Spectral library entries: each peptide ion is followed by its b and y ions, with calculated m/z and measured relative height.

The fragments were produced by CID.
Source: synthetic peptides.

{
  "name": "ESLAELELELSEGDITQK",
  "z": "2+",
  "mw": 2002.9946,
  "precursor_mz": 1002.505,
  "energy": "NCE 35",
  "productMz": [330.17, 376.22, 489.30, 495.76, 530.25, 604.33, 616.82, 643.33, 661.35, 681.34, 772.37, 790.39, 802.41, 837.93, 877.43, 885.46, 894.47, 937.98, 990.51, 1014.50, 1119.55, 1127.58, 1214.62, 1232.64, 1343.66, 1361.68, 1400.68, 1474.76, 1515.71, 1603.81, 1628.79, 1674.84, 1729.84, 1787.93, 1857.90],
  "RelativeIntensity": [2, 42, 17, 7, 3, 11, 1, 12, 49, 3, 18, 54, 3, 3, 100, 22, 36, 6, 42, 12, 46, 42, 26, 26, 14, 18, 9, 9, 12, 5, 32, 1, 6, 4, 9],
  "ion": ["b3", "y3", "y4", "y9²⁺", "b5", "y5", "y11²⁺", "b6", "y6", "y12²⁺", "b7", "y7", "y14²⁺", "y15²⁺", "y8", "b8", "y16²⁺", "y17²⁺", "y9", "b9", "y10", "b10", "b11", "y11", "b12", "y12", "b13", "y13", "b14", "y14", "b15", "y15", "b16", "y16", "b17"]
}

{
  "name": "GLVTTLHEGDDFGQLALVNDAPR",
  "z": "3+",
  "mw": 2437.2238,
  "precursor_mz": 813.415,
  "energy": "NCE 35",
  "productMz": [272.17, 343.21, 428.24, 458.24, 484.78, 569.77, 572.28, 577.32, 585.36, 643.31, 650.85, 671.35, 671.82, 708.37, 722.42, 735.85, 765.88, 784.43, 792.39, 794.39, 827.91, 855.47, 858.91, 884.45, 927.44, 933.98, 968.55, 983.98, 991.00, 1023.51, 1034.51, 1048.52, 1084.04, 1085.03, 1096.61, 1132.56, 1134.57, 1138.54, 1153.63, 1285.61, 1342.63, 1470.69],
  "RelativeIntensity": [17, 9, 2, 6, 3, 1, 41, 2, 1, 2, 2, 51, 17, 1, 3, 25, 2, 46, 57, 2, 37, 42, 1, 65, 1, 55, 14, 2, 13, 3, 5, 21, 100, 50, 2, 3, 1, 3, 2, 3, 2, 3],
  "ion": ["y2", "y3", "y8²⁺", "y4", "y9²⁺", "b11²⁺", "y5", "y11²⁺", "b6", "b12²⁺", "y12²⁺", "y6", "b13²⁺", "y13²⁺", "b7", "b14²⁺", "y14²⁺", "y7", "b15²⁺", "y15²⁺", "b16²⁺", "y8", "y16²⁺", "b17²⁺", "y17²⁺", "b18²⁺", "y9", "y18²⁺", "b19²⁺", "b10", "y19²⁺", "b20²⁺", "b21²⁺", "y20²⁺", "y10", "b22²⁺", "y21²⁺", "b11", "y11", "b12", "b13", "b14"]
}

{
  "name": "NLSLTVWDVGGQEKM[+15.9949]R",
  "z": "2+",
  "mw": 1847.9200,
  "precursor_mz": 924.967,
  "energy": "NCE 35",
  "productMz": [450.25, 529.30, 579.29, 628.37, 707.35, 711.35, 764.37, 767.89, 811.40, 814.45, 821.39, 837.91, 867.95, 1028.54, 1035.49, 1085.56, 1221.57, 1270.64, 1320.64, 1421.68, 1527.78, 1534.77, 1621.80, 1674.82],
  "RelativeIntensity": [6, 12, 12, 12, 12, 19, 19, 31, 31, 12, 56, 12, 19, 12, 56, 12, 100, 12, 31, 31, 6, 6, 12, 6],
  "ion": ["y3", "b5", "y4", "b6", "y5", "y12²⁺", "y6", "y13²⁺", "y14²⁺", "b7", "y7", "b15²⁺", "y15²⁺", "b9", "y9", "b10", "y10", "b12", "y11", "y12", "b14", "y13", "y14", "b15"]
}

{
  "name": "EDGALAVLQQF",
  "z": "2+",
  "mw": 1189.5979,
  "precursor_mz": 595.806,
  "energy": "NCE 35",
  "productMz": [245.08, 294.14, 302.10, 373.14, 422.20, 486.22, 535.29, 557.26, 634.36, 656.33, 705.39, 769.41, 818.48, 897.47, 1025.53],
  "RelativeIntensity": [4, 59, 1, 5, 14, 11, 100, 49, 49, 97, 21, 23, 6, 38, 29],
  "ion": ["b2", "y2", "b3", "b4", "y3", "b5", "y4", "b6", "y5", "b7", "y6", "b8", "y7", "b9", "b10"]
}

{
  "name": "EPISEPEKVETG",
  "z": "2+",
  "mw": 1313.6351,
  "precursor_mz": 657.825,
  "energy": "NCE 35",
  "productMz": [306.13, 340.19, 380.20, 405.20, 427.22, 488.24, 533.29, 544.78, 556.26, 569.78, 593.30, 620.31, 759.39, 782.36, 888.43, 910.45, 975.46, 1009.52, 1088.55, 1138.56],
  "RelativeIntensity": [3, 2, 2, 2, 2, 2, 6, 5, 10, 5, 8, 7, 100, 2, 7, 1, 16, 5, 2, 10],
  "ion": ["y3", "b3", "y7²⁺", "y4", "b4", "y9²⁺", "y5", "y10²⁺", "b5", "b10²⁺", "y11²⁺", "b11²⁺", "y7", "b7", "y8", "b8", "y9", "b9", "y10", "b10"]
}